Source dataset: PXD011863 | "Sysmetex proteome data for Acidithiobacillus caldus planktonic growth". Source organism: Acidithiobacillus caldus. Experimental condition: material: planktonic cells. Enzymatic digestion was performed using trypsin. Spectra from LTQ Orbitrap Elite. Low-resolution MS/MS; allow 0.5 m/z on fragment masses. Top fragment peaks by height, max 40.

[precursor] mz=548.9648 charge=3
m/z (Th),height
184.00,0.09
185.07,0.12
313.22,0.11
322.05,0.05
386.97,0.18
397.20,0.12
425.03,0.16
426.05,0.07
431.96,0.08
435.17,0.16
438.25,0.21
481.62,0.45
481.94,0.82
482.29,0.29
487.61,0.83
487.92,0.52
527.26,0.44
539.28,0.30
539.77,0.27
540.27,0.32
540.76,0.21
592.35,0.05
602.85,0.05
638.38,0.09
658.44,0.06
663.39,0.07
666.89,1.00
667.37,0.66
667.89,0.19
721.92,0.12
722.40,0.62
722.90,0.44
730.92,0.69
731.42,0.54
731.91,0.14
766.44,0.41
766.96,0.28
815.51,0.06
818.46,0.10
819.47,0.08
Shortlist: {"IAQGAKPGEGGQLPGHK": "firm, 99%"}
Mods: none | Elemental formula: C71H117N23O22 | Explained intensity: 33% | Backbone bonds with an ion: 6 of 16
Fragment annotation: y4+ at 438.25, y8++ at 397.20, y12++ at 602.85, y14++ at 666.89, y15++ at 730.92, y15+++ at 487.61, y16++ at 766.44, b2+ at 185.07, b3+ at 313.22, y15-H2O++ at 721.92, y13++ or a7+ at 638.38